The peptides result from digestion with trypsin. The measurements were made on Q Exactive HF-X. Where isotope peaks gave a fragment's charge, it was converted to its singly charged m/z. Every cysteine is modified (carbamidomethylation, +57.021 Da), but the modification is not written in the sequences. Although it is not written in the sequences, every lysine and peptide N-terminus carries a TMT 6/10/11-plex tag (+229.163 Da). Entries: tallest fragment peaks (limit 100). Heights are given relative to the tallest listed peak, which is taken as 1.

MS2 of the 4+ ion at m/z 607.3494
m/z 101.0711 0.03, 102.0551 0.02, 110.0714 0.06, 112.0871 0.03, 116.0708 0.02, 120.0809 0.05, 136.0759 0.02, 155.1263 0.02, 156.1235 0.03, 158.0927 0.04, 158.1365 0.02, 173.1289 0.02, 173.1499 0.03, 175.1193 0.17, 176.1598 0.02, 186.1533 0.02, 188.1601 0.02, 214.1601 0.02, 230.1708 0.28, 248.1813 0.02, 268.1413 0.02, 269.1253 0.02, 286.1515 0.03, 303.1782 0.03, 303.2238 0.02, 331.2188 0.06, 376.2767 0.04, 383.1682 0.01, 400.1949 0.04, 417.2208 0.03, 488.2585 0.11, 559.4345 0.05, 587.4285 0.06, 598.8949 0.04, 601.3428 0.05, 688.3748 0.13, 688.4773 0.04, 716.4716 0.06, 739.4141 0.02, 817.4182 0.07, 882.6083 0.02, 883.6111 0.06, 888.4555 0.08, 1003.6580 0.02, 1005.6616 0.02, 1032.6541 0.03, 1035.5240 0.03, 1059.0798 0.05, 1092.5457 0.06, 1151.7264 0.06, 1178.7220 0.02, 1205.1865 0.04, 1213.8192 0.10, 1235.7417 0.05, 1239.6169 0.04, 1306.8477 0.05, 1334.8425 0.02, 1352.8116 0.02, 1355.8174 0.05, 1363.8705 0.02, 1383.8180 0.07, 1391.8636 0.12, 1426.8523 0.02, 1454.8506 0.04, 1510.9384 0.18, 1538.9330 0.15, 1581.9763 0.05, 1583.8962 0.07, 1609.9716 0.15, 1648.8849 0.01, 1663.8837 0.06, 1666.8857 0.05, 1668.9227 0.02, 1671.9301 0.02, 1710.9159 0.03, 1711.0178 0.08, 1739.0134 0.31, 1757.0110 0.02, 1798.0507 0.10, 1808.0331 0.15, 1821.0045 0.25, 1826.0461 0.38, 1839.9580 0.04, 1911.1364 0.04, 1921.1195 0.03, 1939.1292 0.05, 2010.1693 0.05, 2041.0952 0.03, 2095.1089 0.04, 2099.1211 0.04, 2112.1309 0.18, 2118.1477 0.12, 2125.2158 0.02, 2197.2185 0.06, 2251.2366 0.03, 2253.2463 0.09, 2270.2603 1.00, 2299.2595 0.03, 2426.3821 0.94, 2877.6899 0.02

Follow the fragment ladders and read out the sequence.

For precursor m/z 607.3494 and charge 4+: neutral mass 2425.368 Da.

Reading from the C-terminal end, the y series starts at water plus a proton (19.018):
y1 175.1193: +156.1015 = R
y2 303.1782: +128.0589 = Q
y3 417.2208: +114.0426 = N
y4 488.2585: +71.0377 = A
y5 601.3428: +113.0843 = L/I
y6 688.3748: +87.0320 = S
y7 817.4182: +129.0434 = E
y8 888.4555: +71.0373 = A
y9 1035.5240: +147.0685 = F
y10 1092.5457: +57.0217 = G
y11 1239.6169: +147.0712 = F
y(n) 1710.9159: +471.2990 = a gap that fits K(+229.16) + N (order open)
y(n) 1839.9580: +129.0421 = E
The last y ion falls 586.42 short of MH+, which corresponds to K(+229.16) with the terminal +229.16

We read the b series from the N-terminus, starting from a proton (1.007):
b1 587.4285: +586.4212 = K(+229.16) with the terminal +229.16
b2 716.4716: +129.0431 = E
b(n) 1334.8425: +618.3709 = a stretch of undetermined residues
b(n) 1391.8636: +57.0211 = G
b(n) 1538.9330: +147.0694 = F
b(n) 1609.9716: +71.0386 = A
b(n) 1739.0134: +129.0418 = E
b(n) 1826.0461: +87.0327 = S
b(n) 1939.1292: +113.0831 = L/I
b(n) 2010.1693: +71.0401 = A
Gap from the last b ion to MH+ - H2O: 398.20 = a stretch of undetermined residues

That gives KE[gap 471.2990]FGFAESLANQR; these steps do not settle the rest. Read L as L or I.

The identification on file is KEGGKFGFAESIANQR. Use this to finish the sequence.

471.2990 = GGK(tmt) (calculated 471.301)
The peptide's calculated mass is 2425.369 Da.

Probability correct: 99%
Matched peaks: 101.0711 is imm(Q), 102.0551 is imm(E), 112.0871 is imm(R-NH3), 120.0809 is imm(F), 158.0927 is y1-NH3, 175.1193 is y1, 230.1708 is intact tag, 286.1515 is y2-NH3, 303.1782 is y2, 400.1949 is y3-NH3, 417.2208 is y3, 488.2585 is y4, 559.4345 is a1, 587.4285 is b1, 601.3428 is y5, 688.3748 is y6, 688.4773 is a2, 716.4716 is b2, 817.4182 is y7, 888.4555 is y8, 1035.5240 is y9, 1092.5457 is y10, 1239.6169 is y11, 1306.8477 is a6, 1334.8425 is b6, 1363.8705 is a7, 1391.8636 is b7, 1510.9384 is a8, 1538.9330 is b8, 1581.9763 is a9, 1609.9716 is b9, 1710.9159 is y14, 1711.0178 is a10, 1739.0134 is b10, 1798.0507 is a11, 1808.0331 is b11-H2O, 1826.0461 is b11, 1839.9580 is y15, 1911.1364 is a12, 1921.1195 is b12-H2O, 1939.1292 is b12, 2010.1693 is b13, 2426.3821 is prec